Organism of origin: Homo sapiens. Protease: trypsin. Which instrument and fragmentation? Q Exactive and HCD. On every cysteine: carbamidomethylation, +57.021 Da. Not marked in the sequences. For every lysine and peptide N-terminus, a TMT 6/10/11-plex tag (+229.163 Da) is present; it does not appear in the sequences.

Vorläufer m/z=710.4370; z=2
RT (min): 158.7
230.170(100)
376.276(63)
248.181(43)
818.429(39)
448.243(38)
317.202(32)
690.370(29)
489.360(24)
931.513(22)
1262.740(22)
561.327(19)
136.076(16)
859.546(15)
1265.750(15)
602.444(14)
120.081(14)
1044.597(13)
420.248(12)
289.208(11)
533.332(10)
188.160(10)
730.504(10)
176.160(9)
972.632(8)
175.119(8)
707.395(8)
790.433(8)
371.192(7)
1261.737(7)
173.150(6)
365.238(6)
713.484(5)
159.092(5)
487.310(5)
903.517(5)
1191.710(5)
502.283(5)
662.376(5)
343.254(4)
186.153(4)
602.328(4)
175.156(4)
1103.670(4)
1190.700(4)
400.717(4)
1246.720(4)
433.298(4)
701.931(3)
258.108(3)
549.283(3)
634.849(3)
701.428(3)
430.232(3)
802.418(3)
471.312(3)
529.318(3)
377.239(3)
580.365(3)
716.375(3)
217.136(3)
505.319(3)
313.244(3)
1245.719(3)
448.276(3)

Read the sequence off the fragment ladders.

The neutral mass is 1418.859 Da for the 2+ precursor at m/z 710.4370.

Series: y; read from: C-terminus; start: water plus a proton (19.018):
y1 376.276: +357.258 = K(+229.16)
y2 489.360: +113.084 = L/I
y3 602.444: +113.084 = L/I
y4 730.504: +128.060 = Q
y5 859.546: +129.042 = E
y6 972.632: +113.086 = L/I
y7 1103.670: +131.038 = M
Whole peptide (MH+) minus the last y ion: 316.20 = S with the terminal +229.16

b ladder, starting at 1.007 for a proton, read from the N-terminus:
b1 317.202: +316.195 = S with the terminal +229.16
b2 448.243: +131.041 = M
b3 561.327: +113.084 = L/I
b4 690.370: +129.043 = E
b5 818.429: +128.059 = Q
b6 931.513: +113.084 = L/I
b7 1044.597: +113.084 = L/I
Mass difference, last b ion to MH+ minus H2O: 357.26 = K(+229.16)

Peptide matched to the spectrum: SMIEQLIK, computed mass 1418.857 Da. The mass differences alone cannot distinguish L from I.

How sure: high, 99%
Fragment annotation:
230.17,cleaved tag
258.11,internal EQ
289.21,a1
317.20,b1
371.19,internal IEQ
376.28,y1
420.25,a2
430.23,b2-H2O
448.24,b2
489.36,y2
533.33,a3
561.33,b3
602.44,y3
662.38,a4
690.37,b4
701.43,precursor-H2O++
701.93,precursor-H2O++ isotope
730.50,y4
790.43,a5
818.43,b5
859.55,y5
903.52,a6
931.51,b6
972.63,y6
1044.60,b7
1103.67,y7